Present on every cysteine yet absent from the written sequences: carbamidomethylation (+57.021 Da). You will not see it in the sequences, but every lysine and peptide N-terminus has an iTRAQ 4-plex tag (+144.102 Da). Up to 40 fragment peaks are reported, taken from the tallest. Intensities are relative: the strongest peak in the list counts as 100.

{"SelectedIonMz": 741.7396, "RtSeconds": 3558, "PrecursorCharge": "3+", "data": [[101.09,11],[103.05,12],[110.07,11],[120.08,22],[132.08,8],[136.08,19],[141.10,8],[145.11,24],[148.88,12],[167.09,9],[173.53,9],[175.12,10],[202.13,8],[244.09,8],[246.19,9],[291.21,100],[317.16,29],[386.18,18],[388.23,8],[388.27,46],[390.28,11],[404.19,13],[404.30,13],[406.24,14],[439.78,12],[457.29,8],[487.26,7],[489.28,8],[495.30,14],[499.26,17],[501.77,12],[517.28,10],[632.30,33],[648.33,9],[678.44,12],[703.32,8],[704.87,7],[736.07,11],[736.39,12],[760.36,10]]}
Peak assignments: 291.21 y1 +K, 406.24 y2 +D, 678.44 y3 +K, 439.78 y5 2+ +SI, 202.13 b1 +G, 317.16 b2 +D, 404.19 b3 +S, 517.28 b4 +I, 632.30 b5 +D, 760.36 b6 +Q, 388.23 y2-H2O, 495.30 y6-NH3 2+, 386.18 b3-H2O, 499.26 b4-H2O, 489.28 a4, 736.07 precursor-NH3 3+, 244.09 internal DQ, 145.11 whole tag
Top candidate: GDSIDQCALIQSIKDK, probability 0.99
Modified residues: only the fixed ones
Mass error: +1.2 ppm
Share of listed intensity explained: 56%
Bond coverage: 10 of 15
Precursor neutral mass: 2222.197 Da
Residues whose order the peaks leave open: C7-Q11, S12-I13

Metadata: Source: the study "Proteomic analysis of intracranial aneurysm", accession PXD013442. This one is from Homo sapiens. Recorded for this sample: material: brain vessel tissue; groups in itraq mix: control and three intracranial aneurysm subgroups (pooled). Protein digestion was performed with trypsin. Note that the data were acquired on LTQ Orbitrap with HCD fragmentation.